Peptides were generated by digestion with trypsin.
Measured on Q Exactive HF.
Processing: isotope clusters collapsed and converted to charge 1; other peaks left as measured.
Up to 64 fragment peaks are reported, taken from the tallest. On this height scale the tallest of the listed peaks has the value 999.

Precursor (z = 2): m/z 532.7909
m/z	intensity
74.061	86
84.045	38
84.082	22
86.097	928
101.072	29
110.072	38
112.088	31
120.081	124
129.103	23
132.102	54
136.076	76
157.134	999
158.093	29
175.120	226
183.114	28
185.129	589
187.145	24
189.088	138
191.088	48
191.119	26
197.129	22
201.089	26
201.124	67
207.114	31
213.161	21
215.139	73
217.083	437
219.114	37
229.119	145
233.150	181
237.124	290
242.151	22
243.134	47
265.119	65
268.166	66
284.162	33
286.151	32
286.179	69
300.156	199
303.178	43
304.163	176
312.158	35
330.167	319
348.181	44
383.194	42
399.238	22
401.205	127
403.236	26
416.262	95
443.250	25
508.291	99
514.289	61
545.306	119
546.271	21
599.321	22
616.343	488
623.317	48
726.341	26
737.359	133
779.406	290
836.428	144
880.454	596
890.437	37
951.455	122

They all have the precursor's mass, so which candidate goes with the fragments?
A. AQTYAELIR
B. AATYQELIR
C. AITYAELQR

C (AITYAELQR). Matched b and y ions: 1 for A, 1 for B and 9 for C.

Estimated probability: 0.99
Interpreted peaks: 175.120 (y(1)), 303.178 (y(2)), 416.262 (y(3)), 545.306 (y(4)), 616.343 (y(5)), 779.406 (y(6)), 880.454 (y(7)), 185.129 (b(2)), 286.179 (b(3)), 158.093 (y(1)-NH3), 286.151 (y(2)-NH3), 399.238 (y(3)-NH3), 599.321 (y(5)-NH3), 268.166 (b(3)-H2O), 157.134 (a(2)), 187.145 (internal IT-CO), 197.129 (internal IT-H2O), 201.089 (internal AE), 215.139 (internal IT), 237.124 (internal TY-CO), 242.151 (internal LQ), 243.134 (internal EL), 265.119 (internal TY), 74.061 (immonium T), 84.045 (immonium E-H2O), 86.097 (immonium L/I), 101.072 (immonium Q), 112.088 (immonium R-NH3), 136.076 (immonium Y)